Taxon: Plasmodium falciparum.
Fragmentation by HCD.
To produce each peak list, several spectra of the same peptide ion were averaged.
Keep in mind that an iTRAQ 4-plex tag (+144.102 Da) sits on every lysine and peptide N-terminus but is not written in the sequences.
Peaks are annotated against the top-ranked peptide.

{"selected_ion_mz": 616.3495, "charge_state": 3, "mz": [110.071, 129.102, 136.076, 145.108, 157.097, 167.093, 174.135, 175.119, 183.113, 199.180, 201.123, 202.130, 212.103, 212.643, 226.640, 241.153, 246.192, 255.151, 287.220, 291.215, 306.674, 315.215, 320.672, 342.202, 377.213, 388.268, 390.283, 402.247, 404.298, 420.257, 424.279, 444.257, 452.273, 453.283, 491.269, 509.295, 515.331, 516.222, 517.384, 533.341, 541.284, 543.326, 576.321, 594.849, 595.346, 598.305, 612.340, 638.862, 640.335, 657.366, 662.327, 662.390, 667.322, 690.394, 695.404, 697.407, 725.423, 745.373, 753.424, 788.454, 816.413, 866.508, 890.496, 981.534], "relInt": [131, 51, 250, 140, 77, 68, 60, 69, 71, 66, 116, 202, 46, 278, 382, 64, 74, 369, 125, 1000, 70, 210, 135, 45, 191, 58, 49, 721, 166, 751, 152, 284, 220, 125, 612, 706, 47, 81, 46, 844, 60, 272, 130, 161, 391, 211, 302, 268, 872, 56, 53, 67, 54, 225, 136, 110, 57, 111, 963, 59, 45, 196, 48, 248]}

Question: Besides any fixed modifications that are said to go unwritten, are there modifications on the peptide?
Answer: Negative.

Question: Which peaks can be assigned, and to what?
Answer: 291.215 [y1 +K], 420.257 [y2 +E], 533.341 [y3 +I], 202.130 [b1 +G], 315.215 [b2 +I], 452.273 [b3 +H], 226.640 [b3^2], 509.295 [b4 +G], 255.151 [b4^2], 640.335 [b5 +M], 320.672 [b5^2], 753.424 [b6 +L], 377.213 [b6^2], 866.508 [b7 +I], 981.534 [b8 +D], 491.269 [b8^2], 576.321 [b10^2 +LG], 402.247 [y2-18], 515.331 [y3-18], 595.346 [y9-18^2], 174.135 [a1], 287.220 [a2], 424.279 [a3], 612.340 [a5], 725.423 [a6], 342.202 [int LID], 110.071 [immonium H], 136.076 [immonium Y], 145.108 [tag ion], 453.283 [b3 isotope]

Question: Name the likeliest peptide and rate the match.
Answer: {"GIHGMLIDLGYIEK": "99%"}

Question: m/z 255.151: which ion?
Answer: That peak, m/z 255.151, is b4^2: the first 4 residues (GIHG), charge 2+.